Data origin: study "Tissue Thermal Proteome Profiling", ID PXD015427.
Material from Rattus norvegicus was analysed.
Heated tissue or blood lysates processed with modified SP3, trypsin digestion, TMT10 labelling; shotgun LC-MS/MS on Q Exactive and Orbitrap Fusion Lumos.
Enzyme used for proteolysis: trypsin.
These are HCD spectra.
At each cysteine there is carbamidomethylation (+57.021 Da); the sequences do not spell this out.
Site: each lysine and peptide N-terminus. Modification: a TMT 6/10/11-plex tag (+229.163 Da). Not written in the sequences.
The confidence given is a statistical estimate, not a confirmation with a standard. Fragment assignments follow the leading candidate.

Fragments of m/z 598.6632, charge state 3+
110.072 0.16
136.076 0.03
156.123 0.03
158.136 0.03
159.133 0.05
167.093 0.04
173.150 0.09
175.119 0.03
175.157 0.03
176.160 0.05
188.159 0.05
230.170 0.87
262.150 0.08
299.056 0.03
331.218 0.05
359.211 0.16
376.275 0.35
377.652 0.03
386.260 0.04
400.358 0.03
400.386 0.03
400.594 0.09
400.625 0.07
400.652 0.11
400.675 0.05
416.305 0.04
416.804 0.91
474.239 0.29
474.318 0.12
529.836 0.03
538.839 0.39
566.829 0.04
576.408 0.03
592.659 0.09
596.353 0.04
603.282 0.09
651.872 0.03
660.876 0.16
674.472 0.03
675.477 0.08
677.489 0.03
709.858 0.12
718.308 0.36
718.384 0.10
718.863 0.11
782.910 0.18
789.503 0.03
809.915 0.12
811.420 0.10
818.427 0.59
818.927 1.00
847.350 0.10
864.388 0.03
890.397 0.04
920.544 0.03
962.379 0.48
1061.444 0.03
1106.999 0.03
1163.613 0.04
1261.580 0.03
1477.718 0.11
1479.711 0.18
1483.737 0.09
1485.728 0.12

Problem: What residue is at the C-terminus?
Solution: It is lysine (K).

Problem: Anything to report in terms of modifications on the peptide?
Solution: No, nothing to report.

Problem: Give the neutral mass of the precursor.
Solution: Applying (m/z − 1.00728) × 3 yields 1792.968 Da.

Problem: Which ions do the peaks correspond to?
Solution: 376.275 y1 +K | 416.804 y3^2+ +VK | 474.318 y4^2+ +D | 538.839 y5^2+ +E | 596.353 y6^2+ +D | 660.876 y7^2+ +E | 718.384 y8^2+ +D | 359.211 b1 +E | 474.239 b2 +D | 603.282 b3 +E | 718.308 b4 +D | 847.350 b5 +E | 962.379 b6 +D | 1061.444 b7 +V | 709.858 b8^2+ +K | 529.836 y5-18^2+ | 651.872 y7-18^2+ | 331.218 a1 | 592.659 parent-18^3+ | 230.170 tag ion

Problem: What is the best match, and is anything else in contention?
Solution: EDEDEDVKK (99%)

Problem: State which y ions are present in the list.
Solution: y1, y3, y4, y5, y6, y7 and y8.

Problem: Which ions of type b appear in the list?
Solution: b1, b2, b3, b4, b5, b6, b7 and b8.

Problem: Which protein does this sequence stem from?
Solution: A-kinase anchor protein 8 (Akap8, Q63014), residues 359 to 367.

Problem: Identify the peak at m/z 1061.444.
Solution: m/z 1061.444 = b7; the first 7 residues (EDEDEDV), charge 1+.